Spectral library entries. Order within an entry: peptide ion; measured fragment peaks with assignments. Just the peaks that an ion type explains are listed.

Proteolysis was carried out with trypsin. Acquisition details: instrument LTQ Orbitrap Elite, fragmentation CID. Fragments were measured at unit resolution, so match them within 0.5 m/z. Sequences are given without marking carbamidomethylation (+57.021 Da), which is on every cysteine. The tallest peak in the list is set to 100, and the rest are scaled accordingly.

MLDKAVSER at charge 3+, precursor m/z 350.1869
Peak: 562.3 / 1 [y5 isotope];
Peak: 561.2 / 3 [y5];
Peak: 490.3 / 2 [y4];
Peak: 459.5 / 100 [y8^2];
Peak: 402.9 / 53 [y7^2];
Peak: 392.2 / 2 [y3 isotope];
Peak: 391.3 / 10 [y3];
Peak: 329.8 / 9 [b6^2];
Peak: 245.2 / 6 [b2];
Peak: 217.1 / 10 [a2]
Estimated confidence: 0.99

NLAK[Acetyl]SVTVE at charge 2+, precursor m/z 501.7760
Peak: 856.6 / 39 [b8 isotope];
Peak: 855.5 / 100 [b8];
Peak: 837.6 / 48 [b8-H2O];
Peak: 757.6 / 16 [b7 isotope];
Peak: 756.5 / 47 [b7];
Peak: 739.6 / 7 [b7-H2O isotope];
Peak: 738.5 / 12 [b7-H2O];
Peak: 704.5 / 9 [y6];
Peak: 656.4 / 25 [b6 isotope];
Peak: 655.4 / 89 [b6];
Peak: 638.4 / 12 [b6-H2O isotope];
Peak: 637.4 / 31 [b6-H2O];
Peak: 556.4 / 10 [b5];
Peak: 535.3 / 11 [y5 isotope];
Peak: 534.3 / 53 [y5];
Peak: 493.0 / 26 [parent-H2O^2];
Peak: 470.3 / 15 [b4 isotope];
Peak: 469.4 / 60 [b4];
Peak: 447.2 / 7 [y4];
Peak: 428.4 / 40 [b8^2];
Peak: 348.2 / 78 [y3];
Peak: 330.2 / 6 [y3-H2O];
Peak: 299.2 / 8 [b3];
Peak: 247.2 / 27 [y2];
Peak: 228.2 / 4 [b2];
Peak: 148.0 / 29 [y1]
Estimated confidence: 0.99